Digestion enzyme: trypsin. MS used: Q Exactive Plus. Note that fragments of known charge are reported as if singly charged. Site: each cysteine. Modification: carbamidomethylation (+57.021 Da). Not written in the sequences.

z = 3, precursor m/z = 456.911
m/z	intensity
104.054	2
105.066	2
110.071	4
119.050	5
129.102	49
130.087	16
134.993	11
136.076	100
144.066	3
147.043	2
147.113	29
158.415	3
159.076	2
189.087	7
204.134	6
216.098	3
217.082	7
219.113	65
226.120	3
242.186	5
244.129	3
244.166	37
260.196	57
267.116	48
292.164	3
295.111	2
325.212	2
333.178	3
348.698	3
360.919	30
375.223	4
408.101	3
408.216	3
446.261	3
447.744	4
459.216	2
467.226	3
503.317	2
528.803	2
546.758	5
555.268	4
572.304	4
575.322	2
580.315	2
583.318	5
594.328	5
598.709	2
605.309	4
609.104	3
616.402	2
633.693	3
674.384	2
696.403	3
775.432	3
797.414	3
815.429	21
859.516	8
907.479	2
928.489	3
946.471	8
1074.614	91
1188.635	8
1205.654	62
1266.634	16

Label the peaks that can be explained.
y1 147.113, y2 260.196, y3 375.223, y4 503.317, y5 616.402, y7 859.516, y9 1074.614, y10 1205.654, b2 295.111, b9^2+ 555.268, y1-H2O 129.102, y1-NH3 130.087, y2-H2O 242.186, y9-H2O^2+ 528.803, y10-NH3 1188.635, y10-H2O^2+ 594.328, b9-NH3^2+ 546.758, a2 267.116, int. SQ 216.098, int. DK 244.129, int. SQDK 459.216, M immonium 104.054, Y immonium 136.076

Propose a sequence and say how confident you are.
YMSQDKIKDIK (0.99)

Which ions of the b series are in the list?
b2 and b9.

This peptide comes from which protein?
Beta-1,6-galactofuranosyltransferase WbbI (wbbI, P37749), residues 132 to 142.

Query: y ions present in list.
y1, y2, y3, y4, y5, y7, y9 and y10.

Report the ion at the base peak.
The peak at m/z 136.076 is the ion Y immonium, which here means the immonium ion of tyrosine.